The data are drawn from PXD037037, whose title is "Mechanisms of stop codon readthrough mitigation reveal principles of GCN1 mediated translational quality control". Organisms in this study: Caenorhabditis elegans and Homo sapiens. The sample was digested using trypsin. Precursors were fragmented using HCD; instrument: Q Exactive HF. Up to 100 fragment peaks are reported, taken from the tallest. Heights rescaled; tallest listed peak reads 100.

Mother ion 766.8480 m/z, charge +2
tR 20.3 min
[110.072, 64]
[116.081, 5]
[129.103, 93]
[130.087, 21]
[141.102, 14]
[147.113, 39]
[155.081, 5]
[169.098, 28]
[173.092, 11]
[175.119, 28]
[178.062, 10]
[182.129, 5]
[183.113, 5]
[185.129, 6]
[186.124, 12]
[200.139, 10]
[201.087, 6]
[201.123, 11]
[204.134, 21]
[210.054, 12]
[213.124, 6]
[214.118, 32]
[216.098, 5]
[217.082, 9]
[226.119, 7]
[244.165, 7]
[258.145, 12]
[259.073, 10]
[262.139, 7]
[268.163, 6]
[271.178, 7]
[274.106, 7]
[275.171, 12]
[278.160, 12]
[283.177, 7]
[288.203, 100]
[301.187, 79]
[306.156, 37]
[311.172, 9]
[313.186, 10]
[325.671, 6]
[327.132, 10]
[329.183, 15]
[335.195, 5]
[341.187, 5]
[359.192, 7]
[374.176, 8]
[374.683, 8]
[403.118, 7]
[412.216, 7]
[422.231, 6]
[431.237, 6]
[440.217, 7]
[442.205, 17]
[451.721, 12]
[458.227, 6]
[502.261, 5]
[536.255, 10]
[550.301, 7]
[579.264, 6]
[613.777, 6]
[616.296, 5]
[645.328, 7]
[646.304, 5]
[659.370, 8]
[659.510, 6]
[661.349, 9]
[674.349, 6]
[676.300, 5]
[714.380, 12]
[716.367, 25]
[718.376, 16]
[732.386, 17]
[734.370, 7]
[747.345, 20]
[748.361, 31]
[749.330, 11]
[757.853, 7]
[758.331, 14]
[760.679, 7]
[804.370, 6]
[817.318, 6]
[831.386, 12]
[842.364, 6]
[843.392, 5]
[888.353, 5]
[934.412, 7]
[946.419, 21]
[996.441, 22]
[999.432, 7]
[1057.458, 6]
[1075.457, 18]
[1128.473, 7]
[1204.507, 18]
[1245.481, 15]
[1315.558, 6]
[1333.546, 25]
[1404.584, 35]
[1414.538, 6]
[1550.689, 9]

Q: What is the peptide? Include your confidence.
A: KAEEEDDAQNDIR (99%)

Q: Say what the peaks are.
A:
175.12  y1
288.20  y2
645.33  y5
716.37  y6
831.39  y7
946.42  y8
1075.46  y9
1204.51  y10
1333.55  y11
1404.58  y12
200.14  b2
329.18  b3
458.23  b4
817.32  b7
888.35  b8
1245.48  b11
271.18  y2-NH3
1057.46  y9-H2O
182.13  b2-H2O
183.11  b2-NH3
311.17  b3-H2O
440.22  b4-H2O
301.19  a3
758.33  precursor-NH3^2

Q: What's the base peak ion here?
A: mz=288.203; ion=y2; description=the last 2 residues (IR), charge 1+

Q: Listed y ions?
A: y1, y2, y5, y6, y7, y8, y9, y10, y11 and y12.